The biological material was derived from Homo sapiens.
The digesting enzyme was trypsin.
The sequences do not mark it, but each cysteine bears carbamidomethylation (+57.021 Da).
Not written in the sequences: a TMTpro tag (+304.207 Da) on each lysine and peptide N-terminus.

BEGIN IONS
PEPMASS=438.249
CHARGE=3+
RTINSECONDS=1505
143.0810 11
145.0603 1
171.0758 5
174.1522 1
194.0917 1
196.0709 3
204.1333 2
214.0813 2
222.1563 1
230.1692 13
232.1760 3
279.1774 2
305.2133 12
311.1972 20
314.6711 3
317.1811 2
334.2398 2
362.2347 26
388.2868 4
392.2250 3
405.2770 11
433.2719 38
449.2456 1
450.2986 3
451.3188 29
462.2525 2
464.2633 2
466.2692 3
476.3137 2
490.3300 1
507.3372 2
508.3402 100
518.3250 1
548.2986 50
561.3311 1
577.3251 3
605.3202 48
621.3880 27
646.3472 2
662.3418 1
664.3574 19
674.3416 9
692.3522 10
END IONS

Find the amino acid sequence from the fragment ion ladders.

At charge 3+, a precursor m/z of 438.249 gives a neutral mass of 1311.725 Da.

Reading from the C-terminal end, the y series starts at water plus a proton (19.018):
y1 451.3188: +432.3010 = K(+304.21)
y2 508.3402: +57.0214 = G
y3 621.3880: +113.0478 = P(+15.99)
Delta (MH+ - last y): 691.34 = residues left unassigned

From a start of one proton (1.007), the b ions read from the N-terminal end:
b1 362.2347: +361.2274 = G with the terminal +304.21
b2 433.2719: +71.0372 = A
b3 548.2986: +115.0267 = D
b4 605.3202: +57.0216 = G
b5 692.3522: +87.0320 = S
MH+ less water exceeds the last b ion by 602.37, corresponding to residues left unassigned

Matched to GADGSP[Oxidation]GK, 1311.728 Da calc.

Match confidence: 90%
Annotated peaks:
ion	m/z
y1	451.3188
y2	508.3402
y3	621.3880
y3^2+	311.1972
b1	362.2347
b2	433.2719
b3	548.2986
b4	605.3202
b5	692.3522
y2-18	490.3300
b5-18	674.3416
a1	334.2398
a2	405.2770
a4	577.3251
a5	664.3574
internal-P[Oxidation]G-28	143.0810
internal-GS	145.0603
internal-P[Oxidation]G	171.0758
intact tag	305.2133